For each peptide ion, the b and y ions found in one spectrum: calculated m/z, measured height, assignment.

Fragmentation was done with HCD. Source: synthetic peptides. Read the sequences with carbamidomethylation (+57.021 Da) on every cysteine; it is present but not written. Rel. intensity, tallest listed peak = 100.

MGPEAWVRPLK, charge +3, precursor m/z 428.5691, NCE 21
147.113 2 y1
189.069 8 b2
357.250 2 y3
435.271 2 y7^2+
499.793 3 y8^2+
513.351 2 y4
548.319 41 y9^2+
576.830 100 y10^2+
612.419 3 y5
798.498 3 y6
869.536 3 y7

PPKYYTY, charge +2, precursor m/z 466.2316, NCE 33
182.081 100 y1
195.113 5 b2
283.129 37 y2
323.208 14 b3
375.695 5 b6^2+
417.705 7 y6^2+
486.271 12 b4
649.334 18 b5
737.350 5 y5
750.382 18 b6
834.403 48 y6

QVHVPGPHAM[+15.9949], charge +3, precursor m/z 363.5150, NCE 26
166.053 10 y1
232.634 1 b4^2+
236.105 3 y4^2+
237.090 12 y2
313.142 68 y6^2+
365.193 63 b3
374.149 9 y3
431.205 3 y8^2+
462.246 2 b9^2+
471.202 41 y4
528.224 29 y5
625.276 100 y6
724.345 5 y7

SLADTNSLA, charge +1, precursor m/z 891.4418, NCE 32
201.123 100 b2
203.139 12 y2
272.160 38 b3
290.171 7 y3
387.187 55 b4
488.235 55 b5
505.262 4 y5
602.278 31 b6
689.310 48 b7

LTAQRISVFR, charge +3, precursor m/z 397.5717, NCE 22
215.139 8 b2
389.240 1 y6^2+
453.269 7 y7^2+
488.788 100 y8^2+
508.288 2 y4
539.312 100 y9^2+

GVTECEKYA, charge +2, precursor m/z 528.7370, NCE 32
157.097 70 b2
253.118 53 y2
258.145 36 b3
335.647 3 y5^2+
381.213 50 y3
387.187 6 b4
400.168 16 y6^2+
450.692 18 y7^2+
510.256 23 y4
547.218 11 b5
670.286 100 y5
676.261 7 b6
799.329 42 y6
804.356 29 b7
900.377 89 y7
967.419 11 b8

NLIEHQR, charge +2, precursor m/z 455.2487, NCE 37
175.119 31 y1
228.134 33 b2
285.143 3 y4^2+
303.178 19 y2
341.218 8 b3
341.685 9 y5^2+
398.227 3 y6^2+
440.236 61 y3
569.279 95 y4
682.363 100 y5
795.447 5 y6

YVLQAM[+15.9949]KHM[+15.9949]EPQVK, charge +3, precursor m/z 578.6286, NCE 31
147.113 9 y1
236.150 14 y4^2+
246.181 6 y2
263.139 54 b2
376.223 3 b3
442.718 4 y7^2+
471.293 18 y4
506.766 4 y8^2+
580.284 5 y9^2+
600.335 4 y5
615.802 35 y10^2+
632.297 3 b10^2+
679.831 26 y11^2+
680.823 5 b11^2+
736.373 100 y12^2+
744.852 4 b12^2+
747.371 8 y6
785.908 12 y13^2+
884.429 12 y7
1012.524 4 y8

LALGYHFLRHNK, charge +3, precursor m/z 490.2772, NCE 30
147.113 4 y1
185.128 28 b2
261.156 7 y2
398.215 5 y3
476.267 23 y7^2+
554.316 7 y4
557.799 12 y8^2+
586.310 52 y9^2+
642.852 100 y10^2+
661.859 1 b11^2+
667.400 9 y5
678.370 79 y11^2+
814.468 18 y6
951.527 7 y7
1171.612 1 y9

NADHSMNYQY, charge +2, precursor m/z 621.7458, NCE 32
182.081 35 y1
186.087 5 b2
301.114 1 b3
310.140 6 y2
385.648 5 b7^2+
438.173 17 b4
467.180 8 b8^2+
473.203 1 y3
525.205 23 b5
656.246 25 b6
770.289 100 b7
933.352 34 b8
1061.411 7 b9

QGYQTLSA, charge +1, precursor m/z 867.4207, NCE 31
177.087 10 y2
186.087 14 b2
349.151 100 b3
477.209 20 b4
578.257 19 b5
691.341 8 b6
778.373 8 b7

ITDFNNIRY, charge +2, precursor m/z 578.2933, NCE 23
182.081 5 y1
215.139 41 b2
330.166 13 b3
338.182 15 y2
451.266 5 y3
471.227 4 y7^2+
477.234 4 b4
487.756 13 b8^2+
521.751 13 y8^2+
565.309 9 y4
591.277 1 b5
679.352 24 y5
705.320 3 b6
818.404 4 b7
826.421 27 y6
941.448 100 y7
974.505 3 b8
1042.495 51 y8